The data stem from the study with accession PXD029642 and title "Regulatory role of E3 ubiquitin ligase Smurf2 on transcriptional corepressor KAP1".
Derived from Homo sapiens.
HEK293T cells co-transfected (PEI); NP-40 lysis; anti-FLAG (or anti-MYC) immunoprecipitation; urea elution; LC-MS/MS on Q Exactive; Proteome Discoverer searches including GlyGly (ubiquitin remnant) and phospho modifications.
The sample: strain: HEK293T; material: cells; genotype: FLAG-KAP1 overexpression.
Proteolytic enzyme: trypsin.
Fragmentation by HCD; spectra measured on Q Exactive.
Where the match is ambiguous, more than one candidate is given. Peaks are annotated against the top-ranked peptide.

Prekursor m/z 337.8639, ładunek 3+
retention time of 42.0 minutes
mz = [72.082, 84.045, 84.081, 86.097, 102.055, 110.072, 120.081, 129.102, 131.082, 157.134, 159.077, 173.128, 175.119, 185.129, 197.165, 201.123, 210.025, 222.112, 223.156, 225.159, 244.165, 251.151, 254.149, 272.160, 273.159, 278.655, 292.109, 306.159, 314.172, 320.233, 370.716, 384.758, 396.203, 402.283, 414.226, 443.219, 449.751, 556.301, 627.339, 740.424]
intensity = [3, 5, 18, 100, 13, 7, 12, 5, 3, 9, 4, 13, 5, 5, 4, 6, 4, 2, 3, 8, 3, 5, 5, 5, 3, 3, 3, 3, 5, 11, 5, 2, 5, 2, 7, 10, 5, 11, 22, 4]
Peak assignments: 175.12 (y(1)), 306.16 (y(2)), 443.22 (y(3)), 222.11 (y(3)^2), 556.30 (y(4)), 278.66 (y(4)^2), 627.34 (y(5)), 314.17 (y(5)^2), 740.42 (y(6)), 370.72 (y(6)^2), 414.23 (y(7)^2), 449.75 (y(8)^2), 185.13 (b(2)), 272.16 (b(3)), 254.15 (b(3)-18), 157.13 (a(2)), 244.17 (a(3)), 131.08 (int AS-28), 159.08 (int AS), 173.13 (int SL-28), 201.12 (int SL), 223.16 (int LH-28), 251.15 (int LH), 86.10 (immonium L/I), 110.07 (immonium H)
Best candidate: IASLALHMR (confidence 0.99)
Matched intensity: 71%; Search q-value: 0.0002; Source protein: Zinc finger protein 569 (ZNF569, Q5MCW4); Location: 338-346; Organism: Homo sapiens; Observed mass: 1010.570 Da; Residues whose order the peaks leave open: none